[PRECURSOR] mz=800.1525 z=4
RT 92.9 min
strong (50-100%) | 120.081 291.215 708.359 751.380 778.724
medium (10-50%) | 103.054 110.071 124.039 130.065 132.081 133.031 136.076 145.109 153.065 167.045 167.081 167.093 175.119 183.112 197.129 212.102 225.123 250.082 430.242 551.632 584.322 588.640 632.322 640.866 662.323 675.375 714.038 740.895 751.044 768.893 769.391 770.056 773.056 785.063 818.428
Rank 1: [iTRAQ4plex]-VAHAK[iTRAQ4plex]EENLSMHQMLDQTLLELNNM, 0.90
Modified residues: an iTRAQ 4-plex tag on the N-terminus and an iTRAQ 4-plex tag on K5 | Calculated monoisotopic mass: 3196.5923 Da | Intensity explained: 39% | Precursor neutral mass: 3196.581 Da
Ion assignments: 708.359 is b(16)+++; 751.380 is b(17)+++ isotope; 110.071 is immonium H; 588.640 is b(13)+++; 751.044 is b(17)+++; 145.109 is cleaved tag; 675.375 is b(10)-H2O++; 632.322 is b(14)+++; 640.866 is b(9)++; 818.428 is b(12)++; 740.895 is b(11)-H2O++; 584.322 is b(8)++

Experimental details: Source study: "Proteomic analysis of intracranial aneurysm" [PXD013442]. Species of origin: Homo sapiens. Sample details: material: brain vessel tissue; groups in itraq mix: control and three intracranial aneurysm subgroups (pooled). The proteins had been digested by trypsin. These are HCD spectra acquired on LTQ Orbitrap.